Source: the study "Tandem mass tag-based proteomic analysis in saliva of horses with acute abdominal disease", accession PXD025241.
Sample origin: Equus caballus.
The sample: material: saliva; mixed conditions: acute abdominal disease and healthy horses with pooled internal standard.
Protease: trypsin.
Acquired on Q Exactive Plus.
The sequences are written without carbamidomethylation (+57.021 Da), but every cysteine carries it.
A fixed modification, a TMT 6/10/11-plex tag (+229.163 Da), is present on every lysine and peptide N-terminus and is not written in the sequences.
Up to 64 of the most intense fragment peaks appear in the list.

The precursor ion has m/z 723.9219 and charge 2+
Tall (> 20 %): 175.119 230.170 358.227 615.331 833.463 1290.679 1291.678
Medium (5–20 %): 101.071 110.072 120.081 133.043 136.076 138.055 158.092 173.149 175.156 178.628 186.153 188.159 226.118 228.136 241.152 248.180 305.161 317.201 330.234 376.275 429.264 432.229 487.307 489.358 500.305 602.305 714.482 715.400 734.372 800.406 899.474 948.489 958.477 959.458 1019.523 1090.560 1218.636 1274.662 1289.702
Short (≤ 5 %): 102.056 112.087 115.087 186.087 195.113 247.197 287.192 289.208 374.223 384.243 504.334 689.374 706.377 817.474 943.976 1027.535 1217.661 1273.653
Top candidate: SNGNIQDLK - 80%; none of these - 20%
Measured neutral mass: 1445.829 Da
Fragment matches:
* 101.071 = Imm-Q
* 230.170 = tag ion
* 289.208 = a1
* 317.201 = b1
* 376.275 = y1
* 489.358 = y2
* 602.305 = b4
* 958.477 = b7